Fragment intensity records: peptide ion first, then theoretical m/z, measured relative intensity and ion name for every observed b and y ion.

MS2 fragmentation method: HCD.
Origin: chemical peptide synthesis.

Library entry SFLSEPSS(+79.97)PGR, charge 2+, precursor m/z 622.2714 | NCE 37
175.119 51 y1
235.108 100 b2
329.193 66 y3
340.642 7 y6^2+
348.192 18 b3
680.276 34 y6
896.351 24 y8
1009.435 11 y9

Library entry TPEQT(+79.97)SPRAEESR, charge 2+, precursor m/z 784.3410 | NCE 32
175.119 16 y1
199.108 9 b2
262.151 100 y2
391.194 22 y3
422.717 12 y7^2+
466.233 57 y8^2+
591.273 12 y5
620.770 13 y10^2+
685.291 48 y11^2+
733.817 18 y12^2+
844.427 43 y7
931.459 39 y8
1306.531 21 b11

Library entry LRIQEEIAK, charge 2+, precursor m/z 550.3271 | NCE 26
147.113 55 y1
218.150 58 y2
270.192 2 b2
331.234 25 y3
385.214 18 b6^2+
441.756 11 b7^2+
460.277 19 y4
477.274 4 b8^2+
511.335 3 b4
589.319 4 y5
640.378 25 b5
769.420 71 b6
830.462 13 y7
882.504 77 b7
953.541 100 b8

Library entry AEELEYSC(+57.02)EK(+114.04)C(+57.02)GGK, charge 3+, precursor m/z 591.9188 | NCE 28
147.113 7 y1
201.087 100 b2
204.134 7 y2
261.156 21 y3
330.130 32 b3
332.166 3 y5^2+
396.687 2 y6^2+
421.186 35 y4
443.214 8 b4
476.702 18 y7^2+
520.218 38 y8^2+
572.256 20 b5
601.750 76 y9^2+
663.324 31 y5
666.271 52 y10^2+
722.813 51 y11^2+
735.320 5 b6
787.335 74 y12^2+
792.367 25 y6
851.856 12 y13^2+
952.398 34 y7
1039.430 66 y8
1202.493 37 y9
1331.536 15 y10

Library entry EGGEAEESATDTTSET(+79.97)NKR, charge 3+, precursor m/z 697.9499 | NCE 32
175.119 25 y1
187.071 100 b2
244.093 41 b3
417.257 20 y3
566.238 15 y9^2+
598.271 35 y4
616.761 21 y10^2+
652.280 53 y11^2+
695.796 71 y12^2+
760.317 50 y13^2+
814.345 31 y6
824.839 24 y14^2+
860.357 62 y15^2+
915.393 22 y7
1016.441 37 y8
1131.468 27 y9
1232.516 27 y10

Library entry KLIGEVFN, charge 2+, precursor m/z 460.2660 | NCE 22
133.061 92 y1
242.186 8 b2
280.129 47 y2
355.270 24 b3
379.198 8 y3
412.292 2 b4
541.334 25 b5
565.262 7 y5
640.403 70 b6
678.346 7 y6
787.471 100 b7

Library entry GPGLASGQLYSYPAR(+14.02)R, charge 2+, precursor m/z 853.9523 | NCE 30
155.081 18 b2
175.119 95 y1
212.103 64 b3
325.187 18 b4
396.224 48 b5
513.326 16 y4
612.828 37 y10^2+
691.862 18 y12^2+
748.404 16 y13^2+
763.421 38 y6
776.915 100 y14^2+
781.420 18 b9
825.442 34 y15^2+
926.484 46 y7
1031.516 12 b11
1039.568 18 y8
1224.648 16 y10
1382.718 18 y12
1532.786 40 b15

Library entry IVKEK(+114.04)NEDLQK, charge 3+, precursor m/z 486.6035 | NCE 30
147.113 10 y1
213.160 11 b2
275.171 5 y2
356.721 1 b5^2+
388.255 10 y3
470.297 1 b4
494.757 2 y7^2+
503.282 7 y4
535.777 2 b8^2+
559.278 2 y8^2+
623.325 100 y9^2+
632.325 5 y5
672.859 93 y10^2+
746.368 9 y6
988.506 4 y7
1070.548 3 b8
1117.548 7 y8